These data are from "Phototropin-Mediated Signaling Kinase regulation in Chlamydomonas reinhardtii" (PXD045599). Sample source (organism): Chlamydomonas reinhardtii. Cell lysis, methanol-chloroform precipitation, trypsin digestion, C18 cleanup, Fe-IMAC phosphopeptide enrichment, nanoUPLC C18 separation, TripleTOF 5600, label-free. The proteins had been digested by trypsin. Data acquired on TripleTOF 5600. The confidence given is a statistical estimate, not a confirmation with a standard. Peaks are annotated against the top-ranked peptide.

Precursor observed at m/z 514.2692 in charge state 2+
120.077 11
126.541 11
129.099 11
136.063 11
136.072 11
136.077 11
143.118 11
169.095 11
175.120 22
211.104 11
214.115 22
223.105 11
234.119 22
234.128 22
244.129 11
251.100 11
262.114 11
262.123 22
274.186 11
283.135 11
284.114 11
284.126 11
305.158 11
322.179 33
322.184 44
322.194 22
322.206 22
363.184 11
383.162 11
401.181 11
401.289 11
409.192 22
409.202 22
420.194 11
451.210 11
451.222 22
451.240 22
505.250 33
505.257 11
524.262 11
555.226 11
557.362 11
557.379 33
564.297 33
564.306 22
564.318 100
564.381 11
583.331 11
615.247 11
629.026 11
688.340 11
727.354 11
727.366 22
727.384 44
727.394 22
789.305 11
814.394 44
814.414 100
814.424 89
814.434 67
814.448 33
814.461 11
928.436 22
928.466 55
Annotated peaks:
y1 +R	175.120
y2 +F	322.184
y3 +E	451.222
y4 +L	564.318
y5 +Y	727.384
y6 +S	814.414
y7 +N	928.466
b2 +VN	214.115
y2-NH3	305.158
b3-H2O	283.135
b3-NH3	284.126
b6-H2O	688.340
parent-H2O(2+)	505.257
imm Y	136.077
Candidate: VNSYLEFR
Confidence in the match: very strong
Formula: C47H70N12O14
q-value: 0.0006
Residues the ladder does not order: none